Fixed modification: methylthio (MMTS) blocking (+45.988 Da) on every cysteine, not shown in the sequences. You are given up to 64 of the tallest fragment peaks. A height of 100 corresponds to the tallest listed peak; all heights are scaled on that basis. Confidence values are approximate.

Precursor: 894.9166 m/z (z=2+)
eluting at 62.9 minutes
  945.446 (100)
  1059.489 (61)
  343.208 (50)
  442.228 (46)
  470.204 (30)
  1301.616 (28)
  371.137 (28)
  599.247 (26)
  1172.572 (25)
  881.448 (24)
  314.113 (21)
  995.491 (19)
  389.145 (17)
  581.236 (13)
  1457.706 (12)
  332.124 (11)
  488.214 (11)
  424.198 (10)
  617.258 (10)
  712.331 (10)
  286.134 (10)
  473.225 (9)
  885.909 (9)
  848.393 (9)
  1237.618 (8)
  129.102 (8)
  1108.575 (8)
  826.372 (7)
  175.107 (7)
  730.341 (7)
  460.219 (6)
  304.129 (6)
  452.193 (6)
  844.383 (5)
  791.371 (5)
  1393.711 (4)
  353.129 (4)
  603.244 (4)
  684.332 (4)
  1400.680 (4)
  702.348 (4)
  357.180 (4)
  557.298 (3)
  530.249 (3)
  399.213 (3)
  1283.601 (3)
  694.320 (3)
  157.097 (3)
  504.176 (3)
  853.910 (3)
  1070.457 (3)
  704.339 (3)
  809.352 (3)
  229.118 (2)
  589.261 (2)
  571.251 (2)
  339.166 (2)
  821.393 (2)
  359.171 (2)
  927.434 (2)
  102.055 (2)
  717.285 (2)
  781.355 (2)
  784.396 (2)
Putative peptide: EW(+15.99)GVEINPGSM(+15.99)DVPAR
Est. probability: 0.75
Fragment ions:
945.446: y9
1059.489: y10
343.208: y3
470.204: b4-H2O
1301.616: y12
371.137: b3-H2O
599.247: b5-H2O
1172.572: y11
881.448: y9-CH4SO
314.113: b2-H2O
995.491: y10-CH4SO
389.145: b3
1457.706: y14
332.124: b2
488.214: b4
617.258: b5
712.331: b6-H2O
473.225: y9(2+)
885.909: prec-H2O(2+)
848.393: y8
1237.618: y12-CH4SO
129.102: int GV-CO
1108.575: y11-CH4SO
826.372: b7-H2O
730.341: b6
460.219: a4
304.129: a2
844.383: b7
791.371: y7
1393.711: y14-CH4SO
603.244: int PGSM(+15.99)DV
1400.680: y13
702.348: a6
357.180: int EIN
557.298: y5
530.249: y10(2+)
1283.601: y12-H2O
157.097: int GV
504.176: int PGSM(+15.99)D
704.339: y6
229.118: int VE
589.261: a5
339.166: int EIN-H2O
821.393: y15-H2O(2+)
359.171: int W(+15.99)GV
927.434: y9-H2O
102.055: a1
784.396: y8-CH4SO

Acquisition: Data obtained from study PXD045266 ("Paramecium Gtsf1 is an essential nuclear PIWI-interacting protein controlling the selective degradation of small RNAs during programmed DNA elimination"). Origin (species): Paramecium triaurelia. Recorded for this sample: strain: 51; material: whole cells; time: about 1.5 h before onset of autogamy; extract: anti-FLAG immunoprecipitation. Proteolytic enzyme: trypsin. Spectra from LTQ Orbitrap Elite.